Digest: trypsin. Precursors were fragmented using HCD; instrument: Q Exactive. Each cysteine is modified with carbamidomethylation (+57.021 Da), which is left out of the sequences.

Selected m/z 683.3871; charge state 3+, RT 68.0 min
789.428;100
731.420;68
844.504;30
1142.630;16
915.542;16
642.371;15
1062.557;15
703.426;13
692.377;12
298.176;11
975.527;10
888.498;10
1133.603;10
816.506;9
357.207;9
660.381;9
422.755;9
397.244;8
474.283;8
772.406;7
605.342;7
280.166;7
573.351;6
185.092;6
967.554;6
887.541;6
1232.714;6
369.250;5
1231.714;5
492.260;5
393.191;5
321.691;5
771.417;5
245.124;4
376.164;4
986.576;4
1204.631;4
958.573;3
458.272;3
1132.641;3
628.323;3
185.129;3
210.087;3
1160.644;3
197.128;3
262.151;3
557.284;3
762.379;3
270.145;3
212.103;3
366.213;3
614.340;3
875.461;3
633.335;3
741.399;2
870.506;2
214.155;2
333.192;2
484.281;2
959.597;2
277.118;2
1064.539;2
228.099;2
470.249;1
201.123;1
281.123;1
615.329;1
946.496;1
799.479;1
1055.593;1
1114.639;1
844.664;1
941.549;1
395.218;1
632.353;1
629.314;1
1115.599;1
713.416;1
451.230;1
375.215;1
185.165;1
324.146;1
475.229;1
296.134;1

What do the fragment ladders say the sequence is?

From precursor m/z 683.3871 and charge 3+, the neutral mass comes to 2047.139 Da.

In the y series, reading runs from the C-terminus and begins at water plus a proton (19.018):
y2 262.151: +243.133 = perhaps D + K, or R + S (order unknown)
y3 393.191: +131.040 = M
y4 492.260: +99.069 = V
y5 605.342: +113.082 = L/I
y6 692.377: +87.035 = S
y7 789.428: +97.051 = P
y8 888.498: +99.070 = V
y9 975.527: +87.029 = S
y10 1062.557: +87.030 = S
y11 1133.603: +71.046 = A
y12 1204.631: +71.028 = A
From: last y ion; to: whole peptide (MH+); difference: 843.52 = an unassigned stretch

Reading the b ions from the N-terminus, with a proton (1.007) as the start:
b ion 375.215: +374.208 = an unassigned stretch
b ion 474.283: +99.068 = V
b ion 573.351: +99.068 = V
b ion 660.381: +87.030 = S
b ion 731.420: +71.039 = A
b ion 844.504: +113.084 = L/I
b ion 915.542: +71.038 = A
b ion 986.576: +71.034 = A
b ion 1160.644: +174.068 = a gap consistent with S + S

Sequence with mass gaps: {374.208}VVSALAASSVPSLVM{243.133}. Each L may be isoleucine.

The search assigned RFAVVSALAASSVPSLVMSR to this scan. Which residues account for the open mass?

374.208 Da is RFA, whose residues add up to 374.207.
243.133 Da is SR, whose residues add up to 243.133.
Peptide mass: 2047.125 Da (calculated).

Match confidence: fairly confident
Fragment matches: 185.09 int. PS, 185.13 int. AL, 197.13 int. VP, 201.12 int. SL, 245.12 y2-NH3, 262.15 y2, 280.17 int. PSL-H2O, 298.18 int. PSL, 321.69 b6-H2O++, 357.21 b3-H2O, 366.21 b7++, 375.22 b3, 376.16 y3-NH3, 393.19 y3, 395.22 y7++, 397.24 int. VPSL, 422.76 b8++, 458.27 b9++, 474.28 b4, 475.23 y4-NH3, 492.26 y4, 573.35 b5, 605.34 y5, 642.37 b6-H2O, 660.38 b6, 692.38 y6, 703.43 a7, 713.42 b7-H2O, 731.42 b7, 771.42 y7-H2O, 772.41 y7-NH3, 789.43 y7, 816.51 a8, 844.50 b8, 887.54 a9, 888.50 y8, 915.54 b9, 975.53 y9, 986.58 b10, 1055.59 b11-H2O, 1062.56 y10, 1132.64 a12, 1133.60 y11, 1142.63 b12-H2O, 1160.64 b12, 1204.63 y12